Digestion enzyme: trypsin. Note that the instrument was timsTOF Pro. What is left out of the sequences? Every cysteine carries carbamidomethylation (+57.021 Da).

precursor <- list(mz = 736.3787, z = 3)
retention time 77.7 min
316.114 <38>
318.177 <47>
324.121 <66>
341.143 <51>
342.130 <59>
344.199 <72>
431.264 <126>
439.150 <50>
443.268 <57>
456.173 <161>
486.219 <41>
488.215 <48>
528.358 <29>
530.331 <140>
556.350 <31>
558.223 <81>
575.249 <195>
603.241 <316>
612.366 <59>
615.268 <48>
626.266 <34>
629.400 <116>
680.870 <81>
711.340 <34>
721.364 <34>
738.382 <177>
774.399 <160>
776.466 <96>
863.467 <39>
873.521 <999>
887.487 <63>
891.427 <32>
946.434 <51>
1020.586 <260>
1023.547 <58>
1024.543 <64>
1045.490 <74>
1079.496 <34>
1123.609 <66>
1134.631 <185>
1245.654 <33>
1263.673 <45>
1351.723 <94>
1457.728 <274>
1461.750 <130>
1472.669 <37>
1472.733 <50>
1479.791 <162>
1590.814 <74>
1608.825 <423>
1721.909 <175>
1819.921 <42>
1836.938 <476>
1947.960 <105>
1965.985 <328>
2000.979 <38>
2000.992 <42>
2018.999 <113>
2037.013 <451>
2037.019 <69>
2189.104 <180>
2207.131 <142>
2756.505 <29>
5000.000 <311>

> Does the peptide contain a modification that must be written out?
None to report.

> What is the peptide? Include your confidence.
GLAEDIEQEVVHIGWNNKR
Assignment confidence: confident, 99%

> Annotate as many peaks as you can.
316.114 = internal-AED | 486.219 = b5 | 774.399 = y6 | 887.487 = y7 | 1024.543 = y8 | 1123.609 = y9 | 1351.723 = y11 | 1472.733 = b14-H2O | 1479.791 = y12 | 1590.814 = y13-H2O | 1608.825 = y13 | 1721.909 = y14 | 1819.921 = y15-NH3 | 1836.938 = y15 | 1947.960 = y16-H2O | 1965.985 = y16 | 2018.999 = y17-H2O | 2037.013 = y17 | 2207.131 = parent

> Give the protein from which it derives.
Tr-type G domain-containing protein (JYZ213_LOCUS3773, A0A813R0Y6, Adineta steineri), residues 854 to 872 (not unique: other genes encoding it, 3).

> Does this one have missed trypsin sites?
missed=1; after K18.